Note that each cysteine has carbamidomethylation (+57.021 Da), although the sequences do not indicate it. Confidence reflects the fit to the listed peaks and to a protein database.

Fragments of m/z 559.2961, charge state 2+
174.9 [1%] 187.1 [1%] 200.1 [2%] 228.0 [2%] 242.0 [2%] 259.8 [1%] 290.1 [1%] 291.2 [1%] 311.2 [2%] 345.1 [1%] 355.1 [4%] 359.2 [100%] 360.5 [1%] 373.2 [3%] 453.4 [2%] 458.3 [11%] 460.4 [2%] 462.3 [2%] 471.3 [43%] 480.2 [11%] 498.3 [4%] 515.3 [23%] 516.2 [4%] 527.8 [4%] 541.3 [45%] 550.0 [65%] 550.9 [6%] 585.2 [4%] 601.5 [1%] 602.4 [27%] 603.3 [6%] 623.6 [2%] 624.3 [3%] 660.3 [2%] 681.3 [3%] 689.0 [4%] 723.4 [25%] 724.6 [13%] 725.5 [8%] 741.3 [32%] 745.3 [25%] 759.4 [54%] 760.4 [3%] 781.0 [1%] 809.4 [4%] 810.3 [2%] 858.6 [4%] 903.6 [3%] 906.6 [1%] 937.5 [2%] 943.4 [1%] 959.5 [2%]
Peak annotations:
y3 +PSR: 359.2
y4 +V: 458.3
y5 +G: 515.3
y6 +S: 602.4
y7 +E(me): 745.3
y8 +L: 858.6
y9 +T: 959.5
y9^2: 480.2
b6: 603.3
b7 +G: 660.3
b8 +V: 759.4
y9-H2O^2: 471.3
b3-H2O: 242.0
b4-H2O: 355.1
parent-H2O^2: 550.0
b8+i: 760.4
Sequence: ASTLE(me)SGVPSR, probable
Modified residues: methylation on E5 | Bond coverage: 7 of 10 | Order not fixed by the main ion series: A1-S2, P9-R11

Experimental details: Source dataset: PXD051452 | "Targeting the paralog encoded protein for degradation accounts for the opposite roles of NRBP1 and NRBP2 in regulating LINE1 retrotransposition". The material is from Homo sapiens. Recorded for this sample: strain: MCF-7; material: cells; extract: immunoprecipitate, in-gel trypsin digest. Digest: trypsin. Fragment tolerance: 0.5 m/z.